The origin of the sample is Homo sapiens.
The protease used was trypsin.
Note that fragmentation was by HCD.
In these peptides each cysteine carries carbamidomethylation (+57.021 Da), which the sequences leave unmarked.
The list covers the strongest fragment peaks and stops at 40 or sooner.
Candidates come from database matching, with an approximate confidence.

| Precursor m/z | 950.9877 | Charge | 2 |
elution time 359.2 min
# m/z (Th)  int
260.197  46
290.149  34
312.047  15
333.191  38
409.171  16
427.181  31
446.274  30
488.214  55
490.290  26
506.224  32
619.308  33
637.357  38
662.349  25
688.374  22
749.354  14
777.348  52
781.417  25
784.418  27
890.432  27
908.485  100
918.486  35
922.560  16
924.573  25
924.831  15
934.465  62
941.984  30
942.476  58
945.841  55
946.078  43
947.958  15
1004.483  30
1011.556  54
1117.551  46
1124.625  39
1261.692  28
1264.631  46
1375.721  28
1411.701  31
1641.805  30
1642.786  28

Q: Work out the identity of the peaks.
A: [(942.476, "prec-NH3++"), (1011.556, "y8"), (777.348, "b7"), (260.197, "y2"), (1264.631, "b11"), (1117.551, "b10"), (1124.625, "y9"), (637.357, "y5"), (427.181, "b4"), (1411.701, "b12"), (1641.805, "b14"), (1004.483, "b9"), (941.984, "prec-H2O++"), (1375.721, "y11"), (1261.692, "y10"), (784.418, "y6"), (890.432, "b8"), (490.290, "y4"), (781.417, "y13++"), (688.374, "y11++"), (409.171, "b4-H2O"), (749.354, "a7")]

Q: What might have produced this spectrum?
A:
* [Gln->pyro-Glu]-QIDSVNHINLFFTELK | very high, 99%

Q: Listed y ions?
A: y2, y4, y5, y6, y8, y9, y10, y11 and y13.

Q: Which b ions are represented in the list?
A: b4, b7, b8, b9, b10, b11, b12 and b14.

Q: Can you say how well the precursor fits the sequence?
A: The calculated m/z is 950.9938, so the error is -6.4 ppm.